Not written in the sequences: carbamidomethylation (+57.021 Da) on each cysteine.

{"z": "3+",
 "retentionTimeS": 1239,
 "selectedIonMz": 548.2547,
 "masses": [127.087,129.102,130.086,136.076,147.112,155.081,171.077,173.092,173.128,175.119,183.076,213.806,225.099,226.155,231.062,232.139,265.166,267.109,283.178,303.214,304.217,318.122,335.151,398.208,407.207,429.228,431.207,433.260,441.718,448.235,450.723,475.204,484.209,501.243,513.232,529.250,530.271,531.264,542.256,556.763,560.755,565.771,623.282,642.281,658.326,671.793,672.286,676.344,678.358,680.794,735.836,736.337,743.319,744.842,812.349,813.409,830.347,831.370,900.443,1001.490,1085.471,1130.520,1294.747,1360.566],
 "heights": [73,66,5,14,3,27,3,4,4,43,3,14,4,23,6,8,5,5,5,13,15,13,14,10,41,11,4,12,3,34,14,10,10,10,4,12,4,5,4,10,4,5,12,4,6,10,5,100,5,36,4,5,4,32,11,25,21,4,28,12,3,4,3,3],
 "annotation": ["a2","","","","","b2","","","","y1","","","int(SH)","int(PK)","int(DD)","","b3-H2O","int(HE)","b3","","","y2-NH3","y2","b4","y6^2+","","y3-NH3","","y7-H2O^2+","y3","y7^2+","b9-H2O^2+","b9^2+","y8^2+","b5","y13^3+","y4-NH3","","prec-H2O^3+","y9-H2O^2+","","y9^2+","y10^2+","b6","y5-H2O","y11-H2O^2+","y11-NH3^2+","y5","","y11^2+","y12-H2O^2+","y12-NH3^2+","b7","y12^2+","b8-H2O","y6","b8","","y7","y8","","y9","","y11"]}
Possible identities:
  GPKDDETSHEVLCR | 0.99
Modifications: only the fixed ones; Molecular formula: C66H107N21O26S; Calculated mass: 1641.7417 Da; Mass error: +0.4 ppm; Bonds covered: 12 of 13; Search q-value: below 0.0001; Organism: Dreissena polymorpha; Measured neutral mass: 1641.742 Da; Order not shown by the fragments: E10-V11

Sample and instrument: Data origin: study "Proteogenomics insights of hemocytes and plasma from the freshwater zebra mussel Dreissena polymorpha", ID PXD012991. The sample was sourced from Dreissena polymorpha. The proteins had been digested by trypsin. Instrument | Q Exactive.